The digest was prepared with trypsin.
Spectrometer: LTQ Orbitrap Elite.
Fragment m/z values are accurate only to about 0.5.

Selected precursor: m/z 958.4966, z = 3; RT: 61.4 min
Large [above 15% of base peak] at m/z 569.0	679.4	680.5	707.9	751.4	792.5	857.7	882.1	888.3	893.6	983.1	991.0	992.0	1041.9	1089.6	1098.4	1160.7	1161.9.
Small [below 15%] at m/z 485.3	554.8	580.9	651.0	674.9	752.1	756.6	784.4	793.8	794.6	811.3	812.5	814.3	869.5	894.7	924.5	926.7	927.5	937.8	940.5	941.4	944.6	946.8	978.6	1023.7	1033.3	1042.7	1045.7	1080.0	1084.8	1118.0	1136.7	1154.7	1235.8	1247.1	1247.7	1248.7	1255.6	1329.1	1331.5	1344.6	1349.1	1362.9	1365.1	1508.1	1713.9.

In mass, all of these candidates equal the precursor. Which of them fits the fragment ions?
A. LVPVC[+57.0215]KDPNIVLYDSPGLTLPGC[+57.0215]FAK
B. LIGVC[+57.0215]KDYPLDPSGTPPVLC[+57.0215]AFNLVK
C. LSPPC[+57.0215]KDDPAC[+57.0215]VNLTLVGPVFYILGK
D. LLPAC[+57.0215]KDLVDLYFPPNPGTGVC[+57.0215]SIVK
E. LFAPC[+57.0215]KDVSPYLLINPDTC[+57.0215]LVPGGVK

Option A.

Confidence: high
Identified fragments: 679.4 is y6+ | 1098.4 is b20++ | 1160.7 is y11+ | 893.6 is y8+ | 857.7 is b15++ | 1161.9 is y11+ isotope | 991.0 is b18++ | 983.1 is y18++ | 792.5 is y7+ | 569.0 is b10++ | 1041.9 is b19++ | 814.3 is b14++ | 1331.5 is y24++ | 580.9 is y11++ | 1136.7 is b10+ | 894.7 is y8+ isotope | 812.5 is b7+ | 756.6 is b13++ | 1255.6 is b23++ | 1235.8 is b11+ | 1362.9 is y13+ | 674.9 is b12++ | 869.5 is y16++ | 1023.7 is b9+ | 1045.7 is y10-H2O+ | 1247.7 is y12+ | 1329.1 is b24++ | 1713.9 is b15+